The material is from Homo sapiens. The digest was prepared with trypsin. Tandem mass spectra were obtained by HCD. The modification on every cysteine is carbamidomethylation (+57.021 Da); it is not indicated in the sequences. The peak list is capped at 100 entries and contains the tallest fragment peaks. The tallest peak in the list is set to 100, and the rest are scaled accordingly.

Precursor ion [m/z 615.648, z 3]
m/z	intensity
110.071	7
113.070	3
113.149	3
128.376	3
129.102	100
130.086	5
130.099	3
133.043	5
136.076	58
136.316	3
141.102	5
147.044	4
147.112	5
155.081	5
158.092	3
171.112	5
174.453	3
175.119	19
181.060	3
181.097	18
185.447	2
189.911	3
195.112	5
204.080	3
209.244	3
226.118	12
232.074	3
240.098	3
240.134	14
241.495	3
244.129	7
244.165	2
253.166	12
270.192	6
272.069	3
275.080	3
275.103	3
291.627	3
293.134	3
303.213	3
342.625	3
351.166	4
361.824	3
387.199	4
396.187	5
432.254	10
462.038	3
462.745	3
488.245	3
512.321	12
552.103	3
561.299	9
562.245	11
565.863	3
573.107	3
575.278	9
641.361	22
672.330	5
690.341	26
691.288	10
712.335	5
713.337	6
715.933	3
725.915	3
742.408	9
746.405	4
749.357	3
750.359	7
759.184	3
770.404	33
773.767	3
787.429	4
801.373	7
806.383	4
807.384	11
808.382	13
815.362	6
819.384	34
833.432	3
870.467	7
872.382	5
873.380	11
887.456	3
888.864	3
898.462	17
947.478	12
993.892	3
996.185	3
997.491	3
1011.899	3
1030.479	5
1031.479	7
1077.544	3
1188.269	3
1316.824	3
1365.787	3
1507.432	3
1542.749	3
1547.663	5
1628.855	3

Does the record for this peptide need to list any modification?
No, none.

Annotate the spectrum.
129.10 is y1-H2O+ | 130.09 is y1-NH3+ | 147.11 is y1+ | 303.21 is y2+ | 432.25 is y3+ | 512.32 is internal-LERL | 561.30 is y4+ | 672.33 is y5-H2O+ | 690.34 is y5+ | 742.41 is a6+ | 770.40 is b6+ | 801.37 is y6-H2O+ | 819.38 is y6+ | 870.47 is a7+ | 898.46 is b7+ | 947.48 is y7+

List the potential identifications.
1) EELERLQKEEEERK (confidence 98%)

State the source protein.
Calcium-dependent secretion activator 1 (CADPS, Q9ULU8), residues 103 to 116.

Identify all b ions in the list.
b6 and b7.